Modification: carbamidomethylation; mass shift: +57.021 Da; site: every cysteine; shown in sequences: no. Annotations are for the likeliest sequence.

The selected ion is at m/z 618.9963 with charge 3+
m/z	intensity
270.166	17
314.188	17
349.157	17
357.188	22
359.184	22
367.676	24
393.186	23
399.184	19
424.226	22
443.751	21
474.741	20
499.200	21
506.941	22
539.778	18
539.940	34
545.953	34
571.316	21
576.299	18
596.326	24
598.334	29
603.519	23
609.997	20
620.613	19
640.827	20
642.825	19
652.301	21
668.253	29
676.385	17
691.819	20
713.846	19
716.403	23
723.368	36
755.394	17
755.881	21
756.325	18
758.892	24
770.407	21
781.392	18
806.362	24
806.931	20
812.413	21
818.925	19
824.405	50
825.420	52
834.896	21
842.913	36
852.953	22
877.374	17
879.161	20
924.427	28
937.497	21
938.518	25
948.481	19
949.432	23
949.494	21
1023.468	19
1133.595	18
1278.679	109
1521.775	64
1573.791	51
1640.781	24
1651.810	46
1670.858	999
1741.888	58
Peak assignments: y5 at 576.30 | y6 +F at 723.37 | y7 +T at 824.41 | y8 +I at 937.50 | y11 +PPF at 1278.68 | y13^2+ +TH at 758.89 | y14 +G at 1573.79 | y15 +P at 1670.86 | y16 +A at 1741.89 | internal PGTH at 393.19
Assignment: LAPGTHPPFITFNSEVK
Chance of being right: 99%
Molecular formula: C87H131N21O24; Matched intensity: 52%; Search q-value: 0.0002; Measured neutral mass: 1853.967 Da; Order taken from the database: T5-H6, P7-F9, N13-K17

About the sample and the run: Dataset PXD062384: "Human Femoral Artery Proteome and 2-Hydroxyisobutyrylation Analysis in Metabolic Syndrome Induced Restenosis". Sample: Homo sapiens. The enzyme used for digestion was trypsin. Acquisition instrument: timsTOF Pro. Fragment peaks have been charge-reduced to 1+ wherever their charge could be determined.